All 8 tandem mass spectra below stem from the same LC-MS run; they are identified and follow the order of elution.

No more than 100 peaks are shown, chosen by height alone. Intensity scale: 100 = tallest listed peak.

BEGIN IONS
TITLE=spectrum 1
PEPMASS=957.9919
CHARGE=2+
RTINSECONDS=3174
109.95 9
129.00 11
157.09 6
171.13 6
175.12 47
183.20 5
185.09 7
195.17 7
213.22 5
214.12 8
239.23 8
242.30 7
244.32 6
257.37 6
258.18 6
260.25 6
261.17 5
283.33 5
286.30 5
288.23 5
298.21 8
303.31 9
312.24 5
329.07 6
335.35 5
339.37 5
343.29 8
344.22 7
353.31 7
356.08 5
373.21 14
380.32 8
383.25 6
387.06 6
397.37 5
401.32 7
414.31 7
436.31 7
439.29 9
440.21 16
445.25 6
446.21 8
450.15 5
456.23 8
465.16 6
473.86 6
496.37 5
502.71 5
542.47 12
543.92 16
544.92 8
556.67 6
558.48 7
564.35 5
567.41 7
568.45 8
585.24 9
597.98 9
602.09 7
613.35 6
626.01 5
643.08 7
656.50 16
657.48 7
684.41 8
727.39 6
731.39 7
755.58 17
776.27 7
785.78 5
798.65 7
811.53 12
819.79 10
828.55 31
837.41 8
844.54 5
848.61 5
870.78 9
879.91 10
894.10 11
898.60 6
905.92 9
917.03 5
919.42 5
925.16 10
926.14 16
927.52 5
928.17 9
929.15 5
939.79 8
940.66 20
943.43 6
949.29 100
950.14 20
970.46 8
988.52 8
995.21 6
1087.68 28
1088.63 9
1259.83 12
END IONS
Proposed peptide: RVASLEGDVLGSYQHGAR (99%)
Formula: C81H131N27O27
Calculated monoisotopic mass: 1913.9708 Da
Matched intensity: 36%
Identified fragments:
  175.12 y1
  239.23 b2-NH3
  286.30 y3-NH3
  303.31 y3
  397.37 b4-NH3
  414.31 b4
  440.21 y4
  568.45 y5
  656.50 b6
  657.48 b6 13C
  731.39 y6
  811.53 b8-NH3
  828.55 b8
  927.52 b9
  949.29 p-H2O 2+
  988.52 y9
  1087.68 y10
  1088.63 y10 13C
  1259.83 y12

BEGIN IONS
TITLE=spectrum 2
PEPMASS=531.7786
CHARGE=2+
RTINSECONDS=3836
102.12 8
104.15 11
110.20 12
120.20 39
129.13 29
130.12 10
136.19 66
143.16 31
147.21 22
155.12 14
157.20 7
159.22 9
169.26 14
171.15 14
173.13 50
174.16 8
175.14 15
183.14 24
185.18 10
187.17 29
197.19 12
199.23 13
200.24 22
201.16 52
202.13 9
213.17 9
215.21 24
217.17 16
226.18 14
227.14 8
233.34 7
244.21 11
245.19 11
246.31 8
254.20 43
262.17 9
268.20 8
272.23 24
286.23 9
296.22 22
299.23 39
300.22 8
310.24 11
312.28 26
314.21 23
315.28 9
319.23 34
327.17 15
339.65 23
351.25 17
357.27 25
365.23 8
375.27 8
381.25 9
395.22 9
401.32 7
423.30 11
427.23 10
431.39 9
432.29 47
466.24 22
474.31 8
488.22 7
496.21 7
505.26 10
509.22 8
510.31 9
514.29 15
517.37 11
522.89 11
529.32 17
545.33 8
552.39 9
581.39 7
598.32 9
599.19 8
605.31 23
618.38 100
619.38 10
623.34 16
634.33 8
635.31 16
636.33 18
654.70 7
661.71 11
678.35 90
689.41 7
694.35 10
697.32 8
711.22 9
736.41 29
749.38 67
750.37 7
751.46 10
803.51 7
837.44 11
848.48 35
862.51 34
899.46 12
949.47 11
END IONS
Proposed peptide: EALMSVLGDK (99%)
Formula: C45H79N11O16S
Calculated monoisotopic mass: 1061.5427 Da
Matched intensity: 34%
Identified fragments:
  102.12 a1
  104.15 imm M
  129.13 y1-H2O
  147.21 y1
  173.13 a2
  183.14 b2-H2O
  201.16 b2
  244.21 y2-H2O
  262.17 y2
  286.23 a3
  296.22 b3-H2O
  314.21 b3
  319.23 y3
  375.27 y7 2+
  427.23 b4-H2O
  432.29 y4
  514.29 b5-H2O or y5-NH3
  522.89 p-H2O 2+
  618.38 y6
  619.38 y6 13C
  749.38 y7
  750.37 y7 13C
  862.51 y8

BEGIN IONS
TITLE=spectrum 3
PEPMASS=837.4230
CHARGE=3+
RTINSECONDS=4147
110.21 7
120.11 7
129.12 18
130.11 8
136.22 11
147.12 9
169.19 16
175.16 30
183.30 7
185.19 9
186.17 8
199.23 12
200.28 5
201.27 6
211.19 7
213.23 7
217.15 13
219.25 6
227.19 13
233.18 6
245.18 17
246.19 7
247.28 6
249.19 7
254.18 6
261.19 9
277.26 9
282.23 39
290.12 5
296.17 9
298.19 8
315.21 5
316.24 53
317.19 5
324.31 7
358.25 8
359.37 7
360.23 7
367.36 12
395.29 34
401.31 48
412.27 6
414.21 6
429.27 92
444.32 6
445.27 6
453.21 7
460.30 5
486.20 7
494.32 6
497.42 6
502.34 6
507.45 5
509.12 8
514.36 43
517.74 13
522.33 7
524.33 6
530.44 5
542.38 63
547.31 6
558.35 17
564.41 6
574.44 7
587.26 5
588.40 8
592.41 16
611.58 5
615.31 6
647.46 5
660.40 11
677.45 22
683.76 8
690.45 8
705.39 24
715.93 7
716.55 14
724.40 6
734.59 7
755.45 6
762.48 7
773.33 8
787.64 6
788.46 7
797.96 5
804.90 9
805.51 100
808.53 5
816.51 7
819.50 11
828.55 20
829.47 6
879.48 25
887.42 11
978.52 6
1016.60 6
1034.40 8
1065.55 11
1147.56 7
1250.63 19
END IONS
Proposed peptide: DTGKEQEVM[+15.9949]IIGGASVYQQTLAR (99%)
Formula: C106H176N30O38S
Calculated monoisotopic mass: 2509.2483 Da
Matched intensity: 15%
Identified fragments:
  136.22 imm Y
  175.16 y1
  217.15 b2
  460.30 y4
  517.74 b9 2+
  588.40 y5
  716.55 y6
  788.46 b7
  816.51 b16 2+
  879.48 y7
  887.42 b8
  978.52 y8
  1034.40 b9
  1065.55 y9
  1147.56 b10
  1250.63 y12

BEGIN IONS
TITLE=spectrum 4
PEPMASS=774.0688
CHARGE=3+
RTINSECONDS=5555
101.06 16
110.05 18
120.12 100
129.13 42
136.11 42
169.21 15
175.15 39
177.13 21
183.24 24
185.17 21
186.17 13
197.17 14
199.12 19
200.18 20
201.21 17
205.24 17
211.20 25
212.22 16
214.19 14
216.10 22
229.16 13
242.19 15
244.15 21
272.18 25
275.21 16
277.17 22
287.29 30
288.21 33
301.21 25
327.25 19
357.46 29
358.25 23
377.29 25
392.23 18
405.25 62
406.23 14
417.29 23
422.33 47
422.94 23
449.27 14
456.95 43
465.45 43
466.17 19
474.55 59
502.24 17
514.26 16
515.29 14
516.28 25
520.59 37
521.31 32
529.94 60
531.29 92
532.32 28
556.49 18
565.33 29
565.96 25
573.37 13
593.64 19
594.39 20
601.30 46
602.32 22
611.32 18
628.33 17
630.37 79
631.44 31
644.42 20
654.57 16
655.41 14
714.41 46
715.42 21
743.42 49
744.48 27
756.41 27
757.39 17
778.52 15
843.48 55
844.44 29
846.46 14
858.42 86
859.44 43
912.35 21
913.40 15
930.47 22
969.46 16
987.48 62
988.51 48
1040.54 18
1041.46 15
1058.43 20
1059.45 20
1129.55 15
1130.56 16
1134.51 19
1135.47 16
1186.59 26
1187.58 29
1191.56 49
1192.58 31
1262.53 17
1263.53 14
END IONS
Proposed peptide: VM[+15.9949]QTGELTRTEVDELTRAVR (90%)
Formula: C95H166N30O35S
Calculated monoisotopic mass: 2319.1853 Da
Matched intensity: 16%
Identified fragments:
  175.15 y1
  229.16 b2-H2O
  327.25 y3-H2O
  422.94 y7 2+
  516.28 b5-NH3 or y13 3+
  529.94 y9 2+
  594.39 y10 2+
  858.42 b8-H2O
  859.44 b8-H2O 13C
  1040.54 y9-H2O
  1041.46 y9-H2O 13C
  1058.43 y9
  1187.58 y10
  1262.53 b11
  1263.53 b11 13C

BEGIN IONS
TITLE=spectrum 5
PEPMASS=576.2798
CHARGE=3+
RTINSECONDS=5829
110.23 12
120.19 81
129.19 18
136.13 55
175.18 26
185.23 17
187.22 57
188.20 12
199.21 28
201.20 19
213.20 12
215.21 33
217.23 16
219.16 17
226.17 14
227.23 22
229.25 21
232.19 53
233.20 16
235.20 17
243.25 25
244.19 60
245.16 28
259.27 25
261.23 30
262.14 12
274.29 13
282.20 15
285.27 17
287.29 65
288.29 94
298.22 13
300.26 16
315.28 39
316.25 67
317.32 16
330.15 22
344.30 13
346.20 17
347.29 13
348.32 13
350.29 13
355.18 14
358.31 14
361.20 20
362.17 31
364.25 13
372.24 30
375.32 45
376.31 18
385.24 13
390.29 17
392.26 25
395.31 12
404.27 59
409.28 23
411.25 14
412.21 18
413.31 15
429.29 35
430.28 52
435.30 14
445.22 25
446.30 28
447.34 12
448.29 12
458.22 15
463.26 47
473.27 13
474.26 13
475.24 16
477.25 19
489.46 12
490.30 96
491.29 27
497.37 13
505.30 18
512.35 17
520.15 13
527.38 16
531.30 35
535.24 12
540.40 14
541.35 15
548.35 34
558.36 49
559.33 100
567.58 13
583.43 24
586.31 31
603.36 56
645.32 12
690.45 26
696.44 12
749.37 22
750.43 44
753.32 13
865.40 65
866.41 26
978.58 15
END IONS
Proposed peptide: DVDQQYLDFLDSLR (99%)
Formula: C76H115N19O27
Calculated monoisotopic mass: 1725.8210 Da
Matched intensity: 31%
Identified fragments:
  120.19 imm F
  136.13 imm Y
  175.18 y1
  187.22 a2
  215.21 b2
  288.29 y2
  330.15 b3
  375.32 y3
  458.22 b4
  473.27 y4-NH3
  489.46 b8 2+
  490.30 y4
  491.29 y4 13C
  586.31 b5
  603.36 y5
  749.37 b6
  750.43 y6
  865.40 y7
  866.41 y7 13C
  978.58 y8

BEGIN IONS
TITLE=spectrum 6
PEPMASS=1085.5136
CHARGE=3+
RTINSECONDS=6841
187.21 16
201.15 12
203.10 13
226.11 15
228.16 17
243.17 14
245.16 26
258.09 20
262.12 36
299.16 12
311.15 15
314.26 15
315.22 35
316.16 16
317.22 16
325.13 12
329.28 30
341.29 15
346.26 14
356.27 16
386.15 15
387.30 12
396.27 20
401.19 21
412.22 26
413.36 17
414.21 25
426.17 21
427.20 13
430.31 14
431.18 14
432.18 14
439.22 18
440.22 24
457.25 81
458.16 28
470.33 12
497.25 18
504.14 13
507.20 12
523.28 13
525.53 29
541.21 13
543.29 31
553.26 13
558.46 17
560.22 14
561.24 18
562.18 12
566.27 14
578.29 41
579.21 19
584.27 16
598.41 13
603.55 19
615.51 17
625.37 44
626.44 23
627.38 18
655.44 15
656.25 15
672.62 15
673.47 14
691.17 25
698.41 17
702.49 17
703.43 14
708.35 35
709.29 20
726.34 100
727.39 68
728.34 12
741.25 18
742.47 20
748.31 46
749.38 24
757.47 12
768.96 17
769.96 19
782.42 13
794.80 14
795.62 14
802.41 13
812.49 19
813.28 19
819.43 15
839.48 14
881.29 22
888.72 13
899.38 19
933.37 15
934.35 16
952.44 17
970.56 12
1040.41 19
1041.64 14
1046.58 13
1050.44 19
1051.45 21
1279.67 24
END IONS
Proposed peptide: AAGEQPATPQVTAEDASASLAELLNAGLGGSDNE (90%)
Formula: C134H216N38O56
Calculated monoisotopic mass: 3253.5222 Da
Matched intensity: 32%
Identified fragments:
  262.12 y2
  311.15 b4-H2O
  439.22 b5-H2O
  440.22 b5-NH3
  457.25 b5
  458.16 b5 13C
  504.14 y5-NH3
  560.22 y6-H2O
  561.24 y6-NH3
  578.29 y6
  579.21 y6 13C
  625.37 b7
  626.44 b7 13C
  698.41 a8
  708.35 b8-H2O
  709.29 b8-H2O 13C
  726.34 b8
  748.31 y8
  749.38 y8 13C
  819.43 y9
  933.37 y10
  1046.58 y11

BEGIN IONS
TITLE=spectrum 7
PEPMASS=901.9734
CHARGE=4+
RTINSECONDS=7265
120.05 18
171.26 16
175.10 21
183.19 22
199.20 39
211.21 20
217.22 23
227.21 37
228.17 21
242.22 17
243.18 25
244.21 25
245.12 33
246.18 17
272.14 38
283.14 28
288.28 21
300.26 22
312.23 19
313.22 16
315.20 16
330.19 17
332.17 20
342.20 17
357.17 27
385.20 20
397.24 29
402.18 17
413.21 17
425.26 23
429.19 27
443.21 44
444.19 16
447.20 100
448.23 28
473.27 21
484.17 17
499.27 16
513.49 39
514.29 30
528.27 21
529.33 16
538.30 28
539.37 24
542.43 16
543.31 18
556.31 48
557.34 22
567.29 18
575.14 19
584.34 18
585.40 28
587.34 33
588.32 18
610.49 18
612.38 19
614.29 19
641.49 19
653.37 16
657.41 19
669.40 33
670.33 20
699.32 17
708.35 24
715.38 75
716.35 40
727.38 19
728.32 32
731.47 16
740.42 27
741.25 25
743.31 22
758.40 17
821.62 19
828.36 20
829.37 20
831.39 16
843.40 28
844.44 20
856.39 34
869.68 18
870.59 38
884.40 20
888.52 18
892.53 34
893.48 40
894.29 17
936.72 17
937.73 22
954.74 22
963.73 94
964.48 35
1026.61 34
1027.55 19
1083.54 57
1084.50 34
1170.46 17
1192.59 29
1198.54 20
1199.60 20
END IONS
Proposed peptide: IIDTLIDAGANALELGVPFSDPLADGPTIQNANLR (99%)
Formula: C159H258N42O53
Calculated monoisotopic mass: 3603.8784 Da
Matched intensity: 35%
Identified fragments:
  120.05 imm F
  175.10 y1
  199.20 a2
  227.21 b2
  288.28 y2
  342.20 b3
  385.20 y3-NH3
  402.18 y3
  425.26 b4-H2O
  443.21 b4
  444.19 b4 13C
  473.27 y4
  538.30 b5-H2O
  542.43 y10 2+
  556.31 b5
  557.34 b5 13C
  587.34 y5
  669.40 b6
  715.38 y6
  716.35 y6 13C
  740.42 y14 2+
  828.36 y7
  963.73 y18 2+
  1026.61 y9
  1027.55 y9 13C
  1083.54 y10
  1084.50 y10 13C
  1198.54 y11

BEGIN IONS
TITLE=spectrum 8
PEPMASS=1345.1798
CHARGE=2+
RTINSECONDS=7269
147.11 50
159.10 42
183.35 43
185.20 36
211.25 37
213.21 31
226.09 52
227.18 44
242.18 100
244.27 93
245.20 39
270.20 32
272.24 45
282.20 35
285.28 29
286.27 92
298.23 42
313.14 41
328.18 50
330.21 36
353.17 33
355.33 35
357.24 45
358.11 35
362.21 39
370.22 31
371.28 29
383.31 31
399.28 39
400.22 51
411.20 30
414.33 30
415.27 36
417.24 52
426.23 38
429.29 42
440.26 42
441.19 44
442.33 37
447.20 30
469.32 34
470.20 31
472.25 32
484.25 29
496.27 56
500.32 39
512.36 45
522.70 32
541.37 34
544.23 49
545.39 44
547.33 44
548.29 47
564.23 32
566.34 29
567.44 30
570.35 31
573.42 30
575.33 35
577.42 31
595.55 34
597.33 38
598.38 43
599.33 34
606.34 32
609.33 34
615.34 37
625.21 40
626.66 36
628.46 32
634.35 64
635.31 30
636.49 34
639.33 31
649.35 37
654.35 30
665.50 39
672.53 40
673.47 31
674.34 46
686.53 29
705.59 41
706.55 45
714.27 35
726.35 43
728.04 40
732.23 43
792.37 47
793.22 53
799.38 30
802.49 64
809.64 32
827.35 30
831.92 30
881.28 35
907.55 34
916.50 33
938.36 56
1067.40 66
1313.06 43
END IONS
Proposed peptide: SVVIDETTPAIGAGVVIEGTMTGEGGTK (90%)
Formula: C114H193N29O43S
Calculated monoisotopic mass: 2688.3528 Da
Matched intensity: 14%
Identified fragments:
  147.11 y1
  159.10 a2
  286.27 b3
  362.21 y4
  399.28 b4
  496.27 b5-H2O
  548.29 y6
  649.35 y7
  881.28 y9
  938.36 y10
  1067.40 y11

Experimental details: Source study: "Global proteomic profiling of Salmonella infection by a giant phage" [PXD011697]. Source organism: Salmonella phage SPN3US. Proteins were cut into peptides with trypsin. Instrument: Orbitrap Fusion Lumos. Fragments were measured at unit resolution, so match them within 0.5 m/z.